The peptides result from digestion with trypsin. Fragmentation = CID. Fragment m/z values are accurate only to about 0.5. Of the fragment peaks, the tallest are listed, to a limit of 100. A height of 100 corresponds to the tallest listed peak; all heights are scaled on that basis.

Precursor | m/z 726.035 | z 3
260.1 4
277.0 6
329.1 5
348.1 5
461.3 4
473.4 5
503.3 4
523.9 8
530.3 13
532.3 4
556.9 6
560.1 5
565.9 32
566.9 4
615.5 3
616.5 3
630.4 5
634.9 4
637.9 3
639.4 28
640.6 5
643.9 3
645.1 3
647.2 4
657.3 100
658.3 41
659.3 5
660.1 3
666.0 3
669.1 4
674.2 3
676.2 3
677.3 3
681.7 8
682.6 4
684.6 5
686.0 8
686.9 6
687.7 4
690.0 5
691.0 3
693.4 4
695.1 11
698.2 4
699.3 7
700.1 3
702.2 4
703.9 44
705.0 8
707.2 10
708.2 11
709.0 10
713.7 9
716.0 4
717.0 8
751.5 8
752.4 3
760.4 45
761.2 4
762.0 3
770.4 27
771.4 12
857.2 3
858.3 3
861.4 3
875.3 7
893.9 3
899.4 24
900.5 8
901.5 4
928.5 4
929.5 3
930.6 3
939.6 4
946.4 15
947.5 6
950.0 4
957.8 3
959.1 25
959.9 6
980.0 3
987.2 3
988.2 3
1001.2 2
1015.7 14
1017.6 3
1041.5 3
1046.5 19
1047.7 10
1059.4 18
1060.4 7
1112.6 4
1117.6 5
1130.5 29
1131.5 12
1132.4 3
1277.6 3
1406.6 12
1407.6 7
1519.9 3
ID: AADSSNTDLALAFELPGGWLK, very high, 99%
Elemental formula: C98H150N24O32 | Calculated monoisotopic mass: 2175.0848 Da | Explained intensity: 67% | Bonds covered: 13 of 20 | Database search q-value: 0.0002 | Neutral mass: 2175.083 Da
Annotation:
657.3  y6
760.4  b15++
703.9  b14++
658.3  y6 M+1
565.9  b12++
1130.5  b12
639.4  b13++
770.4  y7
959.1  b19++
899.4  y8
1046.5  y9
1059.4  b11
946.4  b10
1015.7  b20++
530.3  b11++
1406.6  b14
771.4  y7 M+1
1131.5  b12 M+1
708.2  y13++
1047.7  y9 M+1
523.9  y9++
751.5  b15-H2O++
900.5  y8 M+1
1407.6  b14 M+1
875.3  b9
1060.4  b11 M+1
947.5  b10 M+1
1117.6  y10
260.1  y2
647.2  b7
503.3  y4
858.3  b9-NH3
1017.6  y19++
1277.6  b13